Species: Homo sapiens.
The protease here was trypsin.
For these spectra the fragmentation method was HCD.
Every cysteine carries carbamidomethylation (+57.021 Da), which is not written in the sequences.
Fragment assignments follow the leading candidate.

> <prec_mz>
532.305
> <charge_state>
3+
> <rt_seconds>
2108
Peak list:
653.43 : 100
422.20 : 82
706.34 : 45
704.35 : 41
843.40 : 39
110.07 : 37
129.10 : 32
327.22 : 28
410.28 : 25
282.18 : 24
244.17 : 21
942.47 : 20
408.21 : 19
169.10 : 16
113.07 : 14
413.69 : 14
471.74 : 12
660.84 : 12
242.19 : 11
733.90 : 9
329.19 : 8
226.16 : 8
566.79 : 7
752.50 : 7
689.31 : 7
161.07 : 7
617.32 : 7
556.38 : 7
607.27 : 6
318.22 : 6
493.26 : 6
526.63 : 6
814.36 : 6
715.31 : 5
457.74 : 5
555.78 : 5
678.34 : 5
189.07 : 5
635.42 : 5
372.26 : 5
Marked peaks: 653.43 y6+, 422.20 b7++, 706.34 b6+, 843.40 b7+, 110.07 imm. H, 129.10 y1-H2O+, 327.22 y6++, 410.28 internal PALK, 282.18 internal PAL, 244.17 y2+, 942.47 b8+, 169.10 b2-NH3+, 413.69 b7-NH3++, 471.74 b8++, 242.19 internal LK, 733.90 y13++, 226.16 y2-H2O+, 752.50 y7+, 689.31 b6-NH3+, 556.38 y5+, 607.27 b5+, 555.78 b10++, 678.34 a6+, 372.26 y3+
Matches:
1. KGYEEVHVPALKPK - very strong, 99%
Molecular formula: C74H119N19O20; Monoisotopic mass: 1593.8879 Da; Explained intensity: 78%; Protein: U5 small nuclear ribonucleoprotein 200 kDa helicase (SNRNP200, O75643); Location: 440-453; Observed mass: 1593.893 Da; Residues whose order the peaks leave open: G2-E5, P13-K14